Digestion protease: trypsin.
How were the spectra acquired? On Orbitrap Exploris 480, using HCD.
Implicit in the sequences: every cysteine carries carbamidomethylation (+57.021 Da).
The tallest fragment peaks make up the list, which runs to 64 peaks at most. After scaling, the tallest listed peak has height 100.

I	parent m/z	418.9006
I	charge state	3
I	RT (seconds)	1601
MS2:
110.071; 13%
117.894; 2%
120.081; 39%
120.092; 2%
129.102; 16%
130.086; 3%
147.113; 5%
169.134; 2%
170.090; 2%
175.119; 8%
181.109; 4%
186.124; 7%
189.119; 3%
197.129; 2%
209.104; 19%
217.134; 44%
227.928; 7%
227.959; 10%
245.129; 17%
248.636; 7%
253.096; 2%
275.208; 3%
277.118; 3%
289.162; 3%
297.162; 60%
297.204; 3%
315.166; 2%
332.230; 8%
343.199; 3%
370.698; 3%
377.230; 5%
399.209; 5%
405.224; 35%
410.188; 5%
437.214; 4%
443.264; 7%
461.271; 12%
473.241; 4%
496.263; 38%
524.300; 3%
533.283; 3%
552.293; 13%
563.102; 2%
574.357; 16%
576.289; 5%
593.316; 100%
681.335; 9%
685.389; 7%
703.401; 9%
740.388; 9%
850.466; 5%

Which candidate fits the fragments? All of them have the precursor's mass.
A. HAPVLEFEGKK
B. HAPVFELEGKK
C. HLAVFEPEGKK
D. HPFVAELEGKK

It's B: HAPVFELEGKK.

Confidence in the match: 99%
Assigned peaks: 110.071 is imm(H); 120.081 is imm(F); 129.102 is y1-H2O; 130.086 is y1-NH3; 147.113 is y1; 181.109 is a2; 209.104 is b2; 275.208 is y2; 315.166 is internal-EGK; 332.230 is y3; 343.199 is y6-H2O++; 377.230 is a4; 405.224 is b4; 443.264 is y4-H2O; 461.271 is y4; 473.241 is internal-PVFE; 524.300 is a5; 552.293 is b5; 574.357 is y5; 681.335 is b6; 685.389 is y6-H2O; 703.401 is y6; 850.466 is y7